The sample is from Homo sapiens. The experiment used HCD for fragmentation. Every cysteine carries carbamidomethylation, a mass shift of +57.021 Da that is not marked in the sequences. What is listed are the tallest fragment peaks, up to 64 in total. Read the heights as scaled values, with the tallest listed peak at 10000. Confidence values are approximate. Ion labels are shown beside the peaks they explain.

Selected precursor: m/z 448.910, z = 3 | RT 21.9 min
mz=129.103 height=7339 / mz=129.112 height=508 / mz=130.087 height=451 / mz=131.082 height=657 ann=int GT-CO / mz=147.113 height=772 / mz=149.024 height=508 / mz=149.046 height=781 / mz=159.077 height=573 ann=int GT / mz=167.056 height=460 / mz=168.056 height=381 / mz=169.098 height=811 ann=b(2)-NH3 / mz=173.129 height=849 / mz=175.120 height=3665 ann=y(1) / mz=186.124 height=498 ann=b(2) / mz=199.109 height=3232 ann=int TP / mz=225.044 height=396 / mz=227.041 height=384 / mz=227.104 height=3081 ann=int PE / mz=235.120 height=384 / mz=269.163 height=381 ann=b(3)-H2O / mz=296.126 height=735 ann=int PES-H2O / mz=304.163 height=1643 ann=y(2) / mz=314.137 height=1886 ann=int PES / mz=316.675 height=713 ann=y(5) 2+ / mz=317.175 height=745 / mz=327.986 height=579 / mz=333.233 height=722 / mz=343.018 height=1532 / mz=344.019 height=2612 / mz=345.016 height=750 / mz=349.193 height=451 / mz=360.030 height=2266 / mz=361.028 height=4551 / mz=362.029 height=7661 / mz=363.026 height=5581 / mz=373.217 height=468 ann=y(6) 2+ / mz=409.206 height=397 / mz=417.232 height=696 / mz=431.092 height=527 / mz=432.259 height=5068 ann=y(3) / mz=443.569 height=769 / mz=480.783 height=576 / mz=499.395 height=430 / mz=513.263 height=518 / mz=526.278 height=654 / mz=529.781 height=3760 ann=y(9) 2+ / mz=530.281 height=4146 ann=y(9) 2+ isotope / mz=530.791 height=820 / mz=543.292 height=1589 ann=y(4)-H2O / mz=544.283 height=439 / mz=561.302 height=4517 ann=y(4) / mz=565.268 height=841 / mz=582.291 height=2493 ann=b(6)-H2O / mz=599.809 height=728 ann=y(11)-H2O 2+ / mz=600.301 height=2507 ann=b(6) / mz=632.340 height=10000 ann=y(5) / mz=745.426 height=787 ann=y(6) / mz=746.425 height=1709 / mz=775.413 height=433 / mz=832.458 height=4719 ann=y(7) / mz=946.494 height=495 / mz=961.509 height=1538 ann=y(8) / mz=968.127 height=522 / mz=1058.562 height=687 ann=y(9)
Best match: KGTPESLAEKER, probability 0.99
PTMs: none | Monoisotopic mass: 1343.7045 Da | Explained intensity: 55% | Bond coverage: 10 of 11 | Stretches of unproven order: K1-G2